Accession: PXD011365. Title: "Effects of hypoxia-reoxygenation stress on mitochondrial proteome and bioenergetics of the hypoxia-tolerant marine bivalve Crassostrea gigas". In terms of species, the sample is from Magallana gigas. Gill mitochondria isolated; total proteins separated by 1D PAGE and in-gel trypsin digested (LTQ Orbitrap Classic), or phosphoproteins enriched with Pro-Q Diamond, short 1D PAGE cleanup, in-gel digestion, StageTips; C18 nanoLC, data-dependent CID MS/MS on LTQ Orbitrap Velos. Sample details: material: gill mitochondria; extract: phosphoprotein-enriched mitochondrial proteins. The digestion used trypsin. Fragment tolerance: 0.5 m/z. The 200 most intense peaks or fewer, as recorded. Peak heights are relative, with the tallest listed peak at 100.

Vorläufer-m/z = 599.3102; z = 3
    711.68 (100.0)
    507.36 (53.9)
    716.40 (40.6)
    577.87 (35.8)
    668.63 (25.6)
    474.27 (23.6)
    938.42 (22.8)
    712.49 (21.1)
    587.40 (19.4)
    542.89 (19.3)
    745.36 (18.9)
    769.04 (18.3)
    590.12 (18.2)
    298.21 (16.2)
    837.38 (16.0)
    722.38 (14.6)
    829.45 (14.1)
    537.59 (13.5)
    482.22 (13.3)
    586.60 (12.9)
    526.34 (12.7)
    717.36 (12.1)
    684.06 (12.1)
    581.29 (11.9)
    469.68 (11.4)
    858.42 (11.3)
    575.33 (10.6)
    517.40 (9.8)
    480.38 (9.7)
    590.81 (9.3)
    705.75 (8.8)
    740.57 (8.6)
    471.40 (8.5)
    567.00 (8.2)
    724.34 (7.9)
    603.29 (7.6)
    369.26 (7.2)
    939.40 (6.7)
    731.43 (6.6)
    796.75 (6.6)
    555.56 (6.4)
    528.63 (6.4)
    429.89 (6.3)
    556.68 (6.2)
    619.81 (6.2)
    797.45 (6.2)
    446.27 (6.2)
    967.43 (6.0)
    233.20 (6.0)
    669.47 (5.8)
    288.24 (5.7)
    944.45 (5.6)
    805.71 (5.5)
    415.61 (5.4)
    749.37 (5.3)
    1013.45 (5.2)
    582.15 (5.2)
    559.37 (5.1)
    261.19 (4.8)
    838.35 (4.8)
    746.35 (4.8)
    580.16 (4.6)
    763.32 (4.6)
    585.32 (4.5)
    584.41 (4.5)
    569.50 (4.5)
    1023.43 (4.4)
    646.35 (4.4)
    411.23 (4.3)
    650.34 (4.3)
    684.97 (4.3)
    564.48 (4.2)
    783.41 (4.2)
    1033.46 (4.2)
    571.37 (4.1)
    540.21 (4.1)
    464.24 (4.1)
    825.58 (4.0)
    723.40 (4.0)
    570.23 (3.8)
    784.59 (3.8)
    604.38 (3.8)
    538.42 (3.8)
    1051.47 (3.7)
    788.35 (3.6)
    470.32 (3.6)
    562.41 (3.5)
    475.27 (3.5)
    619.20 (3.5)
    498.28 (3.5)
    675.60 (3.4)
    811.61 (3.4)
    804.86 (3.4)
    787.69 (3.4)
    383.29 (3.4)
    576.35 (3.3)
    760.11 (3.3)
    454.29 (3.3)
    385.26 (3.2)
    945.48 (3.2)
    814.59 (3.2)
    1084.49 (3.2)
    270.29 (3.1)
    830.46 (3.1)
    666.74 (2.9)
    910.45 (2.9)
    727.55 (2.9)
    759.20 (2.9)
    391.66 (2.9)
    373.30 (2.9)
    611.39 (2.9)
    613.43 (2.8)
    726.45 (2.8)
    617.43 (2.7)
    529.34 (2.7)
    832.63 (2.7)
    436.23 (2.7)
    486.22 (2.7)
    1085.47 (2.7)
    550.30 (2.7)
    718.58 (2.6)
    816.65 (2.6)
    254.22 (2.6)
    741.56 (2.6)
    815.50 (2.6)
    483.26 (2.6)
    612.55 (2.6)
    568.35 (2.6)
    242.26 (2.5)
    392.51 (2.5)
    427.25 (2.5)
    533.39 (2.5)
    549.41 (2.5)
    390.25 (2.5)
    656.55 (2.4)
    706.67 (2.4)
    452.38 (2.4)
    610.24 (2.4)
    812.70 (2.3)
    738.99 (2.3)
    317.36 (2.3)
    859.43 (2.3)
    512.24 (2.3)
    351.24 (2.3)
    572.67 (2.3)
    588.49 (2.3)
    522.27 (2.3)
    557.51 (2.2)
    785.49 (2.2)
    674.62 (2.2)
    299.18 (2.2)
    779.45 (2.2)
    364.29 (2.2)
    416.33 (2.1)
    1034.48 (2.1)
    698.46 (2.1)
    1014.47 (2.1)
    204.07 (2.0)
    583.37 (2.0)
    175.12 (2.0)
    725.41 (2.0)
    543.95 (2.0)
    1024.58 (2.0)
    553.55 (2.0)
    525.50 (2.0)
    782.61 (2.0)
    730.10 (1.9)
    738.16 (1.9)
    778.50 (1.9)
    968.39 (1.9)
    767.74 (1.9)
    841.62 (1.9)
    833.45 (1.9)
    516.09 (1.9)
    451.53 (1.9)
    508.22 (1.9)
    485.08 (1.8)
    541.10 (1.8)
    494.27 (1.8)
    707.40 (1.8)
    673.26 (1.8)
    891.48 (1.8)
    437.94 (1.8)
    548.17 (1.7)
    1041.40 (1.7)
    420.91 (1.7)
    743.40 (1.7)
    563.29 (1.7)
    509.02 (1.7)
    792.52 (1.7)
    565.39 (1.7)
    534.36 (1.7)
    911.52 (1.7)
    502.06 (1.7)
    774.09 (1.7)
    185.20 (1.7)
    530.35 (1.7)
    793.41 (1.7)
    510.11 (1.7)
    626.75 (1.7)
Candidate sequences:
1. IKDMASVLTDFEELGK | 0.99
Elemental formula: C79H130N18O27S
Explained intensity: 28%
Bonds covered: 10 of 15
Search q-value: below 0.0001
Precursor neutral mass: 1794.909 Da
Order taken from the database: I1-K2, D3-A5, S6-V7, G15-K16
Annotation:
204.07	y2
446.27	y4
575.33	y5
722.38	y6
837.38	y7
938.42	y8
469.68	y8++
1051.47	y9
526.34	y9++
242.26	b2
559.37	b5
745.36	b7
858.42	b8
480.38	b9++
537.59	b10++
740.57	b13++
517.40	y9-H2O++
567.00	y10-H2O++
769.04	y14-H2O++
471.40	b9-H2O++ or b4-NH3
711.68	y13-H2O++ or y13-NH3++
576.35	y5 M+1
723.40	y6 M+1
746.35	b7 M+1
838.35	y7 M+1
859.43	b8 M+1
939.40	y8 M+1